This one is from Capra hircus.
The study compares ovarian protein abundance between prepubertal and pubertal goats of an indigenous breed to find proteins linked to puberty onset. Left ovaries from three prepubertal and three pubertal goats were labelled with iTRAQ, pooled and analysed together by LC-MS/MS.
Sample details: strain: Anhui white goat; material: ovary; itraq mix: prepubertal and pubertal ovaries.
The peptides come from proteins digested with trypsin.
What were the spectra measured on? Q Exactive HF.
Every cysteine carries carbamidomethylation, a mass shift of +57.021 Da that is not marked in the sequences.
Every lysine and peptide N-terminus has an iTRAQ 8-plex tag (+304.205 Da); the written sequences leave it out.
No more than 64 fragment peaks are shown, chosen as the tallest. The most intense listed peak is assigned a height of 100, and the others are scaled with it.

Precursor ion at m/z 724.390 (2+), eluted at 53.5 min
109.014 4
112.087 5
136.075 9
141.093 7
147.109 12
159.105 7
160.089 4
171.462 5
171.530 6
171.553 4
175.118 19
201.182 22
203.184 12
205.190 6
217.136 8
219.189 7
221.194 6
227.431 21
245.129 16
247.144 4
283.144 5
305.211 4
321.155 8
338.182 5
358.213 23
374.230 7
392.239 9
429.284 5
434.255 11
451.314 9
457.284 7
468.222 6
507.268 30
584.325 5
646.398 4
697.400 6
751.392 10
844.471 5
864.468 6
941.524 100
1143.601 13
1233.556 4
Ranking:
1) SDPFLVFYR [0.90]
Bonds covered: 7 of 8
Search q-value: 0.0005
Observed mass: 1446.765 Da
Residues the ladder does not order: V6-F7
Explained peaks:
109.014 4 ?
112.087 5 imm R-NH3
136.075 9 imm Y
141.093 7 ?
147.109 12 ?
159.105 7 ?
160.089 4 ?
171.462 5 ?
171.530 6 ?
171.553 4 ?
175.118 19 y1
201.182 22 ?
203.184 12 ?
205.190 6 ?
217.136 8 ?
219.189 7 ?
221.194 6 ?
227.431 21 ?
245.129 16 int. PF
247.144 4 int. VF
283.144 5 ?
305.211 4 whole tag
321.155 8 y2-NH3
338.182 5 y2
358.213 23 int. PFL
374.230 7 ?
392.239 9 b1
429.284 5 ?
434.255 11 ?
451.314 9 ?
457.284 7 ?
468.222 6 y3-NH3
507.268 30 b2
584.325 5 y4
646.398 4 ?
697.400 6 y5
751.392 10 b4
844.471 5 y6
864.468 6 b5
941.524 100 y7
1143.601 13 ?
1233.556 4 ?